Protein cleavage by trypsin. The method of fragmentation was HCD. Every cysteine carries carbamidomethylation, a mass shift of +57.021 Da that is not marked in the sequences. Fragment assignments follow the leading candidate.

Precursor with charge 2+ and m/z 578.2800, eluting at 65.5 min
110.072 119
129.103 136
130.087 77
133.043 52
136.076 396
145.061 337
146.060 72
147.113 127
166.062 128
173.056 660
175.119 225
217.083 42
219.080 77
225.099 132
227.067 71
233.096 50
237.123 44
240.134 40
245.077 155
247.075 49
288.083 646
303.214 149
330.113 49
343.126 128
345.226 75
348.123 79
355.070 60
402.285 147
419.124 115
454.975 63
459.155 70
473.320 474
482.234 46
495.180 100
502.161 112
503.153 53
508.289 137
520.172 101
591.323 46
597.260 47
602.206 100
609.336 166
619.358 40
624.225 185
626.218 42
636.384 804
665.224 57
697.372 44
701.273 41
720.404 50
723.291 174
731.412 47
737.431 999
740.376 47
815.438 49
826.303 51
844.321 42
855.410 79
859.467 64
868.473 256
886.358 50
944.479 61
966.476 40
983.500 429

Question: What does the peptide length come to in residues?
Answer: Residue count: 9.

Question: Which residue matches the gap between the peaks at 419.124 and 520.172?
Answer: The gap equals 101.048 and corresponds to threonine (T), which has a residue mass of 101.048.

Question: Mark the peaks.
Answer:
mz,ion
147.11,y1 +K
303.21,y2 +R
402.29,y3 +V
473.32,y4 +A
636.38,y5 +Y
737.43,y6 +T
868.47,y7 +M
983.50,y8 +D
173.06,b1 +[Carbamyl]-E
288.08,b2 +D
419.12,b3 +M
520.17,b4 +T
129.10,y1-18
130.09,y1-17
619.36,y5-17
720.40,y6-17
966.48,y8-17
502.16,b4-18
665.22,b5-18
145.06,a1
219.08,DM-28 internal
233.10,MT internal
247.08,DM internal
330.11,DMT-18 internal
348.12,DMT internal
136.08,imm. Y

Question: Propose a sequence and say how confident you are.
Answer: [Carbamyl]-EDMTYAVRK
Chance of being right: 0.99